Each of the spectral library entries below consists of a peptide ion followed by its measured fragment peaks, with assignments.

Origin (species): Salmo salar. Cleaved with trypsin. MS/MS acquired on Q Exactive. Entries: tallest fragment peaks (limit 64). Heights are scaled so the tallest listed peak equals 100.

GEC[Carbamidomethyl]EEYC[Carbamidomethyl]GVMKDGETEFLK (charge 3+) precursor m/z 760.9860
<159.077, 100> [a2] <171.113, 10> <181.097, 10>
<187.072, 65> [b2] <199.071, 34> <210.025, 38>
<231.097, 18> [internal ET] <256.093, 31> <260.197, 46> [y2]
<262.086, 50> [internal EC[Carbamidomethyl]-CO] <272.070, 24> [internal EC[Carbamidomethyl]-H2O] <289.132, 18>
<290.081, 81> [internal EC[Carbamidomethyl]] <317.127, 41> [internal C[Carbamidomethyl]GV] <324.102, 25> [internal YC[Carbamidomethyl]]
<347.102, 44> [b3] <381.120, 18> [internal YC[Carbamidomethyl]G] <385.136, 10>
<401.109, 6> [internal EC[Carbamidomethyl]E-H2O] <404.145, 9> <407.265, 47> [y3]
<419.123, 74> [internal EC[Carbamidomethyl]E] <435.133, 7> <448.163, 7>
<480.191, 7> [internal YC[Carbamidomethyl]GV] <488.783, 8> <492.156, 10>
<530.193, 6> <533.776, 17> [y9(2+)] <536.308, 7> [y4]
<599.293, 30> [y10(2+)] <605.179, 5> [b5] <637.353, 37> [y5]
<660.283, 10> <677.333, 32> [y12(2+)] <739.387, 10>
<748.848, 8> [y13-NH3(2+)] <757.351, 60> [y13(2+)] <792.335, 10>
<807.349, 20> <823.419, 66> [y7] <838.885, 60> [y14(2+)]
<894.906, 23> [y15-NH3(2+)] <903.411, 53> [y15(2+)] <938.446, 92> [y8]
<959.431, 26> [y16-NH3(2+)] <960.526, 62> <968.427, 37>
<999.460, 18> <1048.422, 31> <1051.464, 7>
<1066.544, 60> [y9] <1094.502, 8> <1107.448, 8>
<1197.579, 72> [y10] <1207.546, 8> <1296.637, 8> [y11]
<1353.688, 34> [y12] <1514.703, 8>
Conf.: 0.99

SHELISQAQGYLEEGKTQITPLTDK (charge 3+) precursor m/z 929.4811
<197.103, 8> [a2] <207.088, 7> [b2-H2O] <208.072, 14>
<216.098, 10> [internal SQ] <225.098, 100> [b2] <243.134, 6> [internal EL]
<262.140, 12> [y2] <269.105, 8> <287.135, 5> [internal SQA]
<312.192, 7> [internal ITP] <336.131, 12> [b3-H2O] <354.141, 89> [b3]
<363.187, 27> [y3] <382.188, 8> <408.187, 8>
<427.220, 10> [internal PLTD] <439.231, 8> [a4] <467.225, 60> [b4]
<476.272, 5> [y4] <526.263, 7> [b10(2+)] <552.311, 10> [a5]
<555.315, 9> [y5-H2O] <573.325, 74> [y5] <580.310, 28> [b5]
<630.353, 4> <647.383, 4> <649.330, 5> [b6-H2O]
<656.362, 4> [y6-H2O] <667.340, 5> [b6] <674.372, 35> [y6]
<758.398, 5> <777.392, 8> [b7-H2O] <786.397, 4>
<787.452, 12> [y7] <795.395, 9> [b7] <866.435, 12> [b8]
<887.441, 4> <896.964, 5> [y16(2+)] <897.482, 7>
<915.516, 7> [y8] <952.488, 5> [y17-NH3(2+)] <994.492, 6> [b9]
<996.522, 8> [y18(2+)] <1016.565, 19> [y9] <1051.523, 11> [b10]
<1095.552, 5> [y20-NH3(2+)] <1104.564, 21> <1144.653, 5> [y10]
<1161.115, 8> <1201.680, 18> [y11] <1214.576, 8> [b11]
<1218.137, 6> <1264.678, 4> <1273.154, 4> [y23-NH3(2+)]
<1282.165, 8> <1312.707, 5> [y12-H2O] <1330.722, 11> [y12]
<1441.754, 4> [y13-H2O] <1459.767, 15> [y13] <1490.857, 4>
<1572.865, 10> [y14] <1736.897, 4> <1792.944, 10> [y16]
<1793.911, 11>
Conf.: 0.99

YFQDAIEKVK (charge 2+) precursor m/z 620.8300
<175.119, 11> <210.025, 13> <240.134, 26>
<246.181, 12> [y2] <249.159, 27> <283.143, 100> [a2]
<311.138, 16> [b2] <315.130, 17> [internal QDA] <357.213, 4> [internal EKV]
<374.274, 17> [y3] <383.191, 9> <391.159, 8> [internal FQD]
<411.185, 4> <429.199, 4> [internal DAIE] <457.254, 20> [y8-NH3(2+)]
<485.312, 5> [y4-H2O] <503.318, 20> [y4] <522.284, 8>
<540.231, 4> <541.333, 8> <557.258, 4>
<616.405, 11> [y5] <656.357, 5> <660.842, 7>
<684.408, 3> <687.440, 24> [y6] <749.388, 5>
<766.405, 5> <767.390, 10> <783.485, 5>
<784.430, 12> <802.463, 49> [y7] <868.433, 3>
<912.511, 8> [y8-H2O] <913.500, 34> [y8-NH3] <930.525, 31> [y8]
<976.487, 3> <1042.563, 9> <1077.586, 4> [y9]
<1156.607, 4> <1158.637, 4>
Conf.: 0.99